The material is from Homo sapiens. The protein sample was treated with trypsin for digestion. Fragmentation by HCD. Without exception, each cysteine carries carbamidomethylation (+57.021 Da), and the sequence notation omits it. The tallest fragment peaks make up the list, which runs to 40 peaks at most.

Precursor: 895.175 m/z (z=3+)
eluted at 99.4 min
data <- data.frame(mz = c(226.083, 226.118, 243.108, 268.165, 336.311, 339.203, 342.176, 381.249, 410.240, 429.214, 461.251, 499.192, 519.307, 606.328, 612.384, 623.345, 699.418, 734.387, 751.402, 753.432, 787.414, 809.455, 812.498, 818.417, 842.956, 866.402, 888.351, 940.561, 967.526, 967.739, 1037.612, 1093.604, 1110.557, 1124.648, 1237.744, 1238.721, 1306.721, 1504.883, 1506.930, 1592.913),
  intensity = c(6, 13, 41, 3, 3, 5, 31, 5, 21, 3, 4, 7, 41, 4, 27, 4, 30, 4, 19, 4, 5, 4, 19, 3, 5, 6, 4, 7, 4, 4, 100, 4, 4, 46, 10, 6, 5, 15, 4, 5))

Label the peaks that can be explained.
m/z 612.384: y5
m/z 699.418: y6 +S
m/z 812.498: y7 +L
m/z 940.561: y8 +Q
m/z 1037.612: y9 +P
m/z 519.307: y9 2+
m/z 1124.648: y10 +S
m/z 1237.744: y11 +L
m/z 1504.883: y14 +PGL
m/z 243.108: b2 +NQ
m/z 342.176: b3 +V
m/z 623.345: b6 +PAL
m/z 751.402: b7 +Q
m/z 226.083: b2-NH3
m/z 606.328: b6-NH3
m/z 734.387: b7-NH3
m/z 226.118: internal QP
m/z 268.165: internal VPA
m/z 339.203: internal LQP
m/z 381.249: internal VPAL
m/z 410.240: internal PALQ
m/z 429.214: internal PIMS

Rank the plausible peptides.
{"NQVPALQPIMSPGLLSPQLSPQLVR": "99%"}

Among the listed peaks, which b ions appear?
b2, b3, b6 and b7.

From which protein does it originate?
DNA-binding protein SATB2 (SATB2, Q9UPW6), residues 284 to 308.

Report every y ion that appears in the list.
y5, y6, y7, y8, y9, y10, y11 and y14.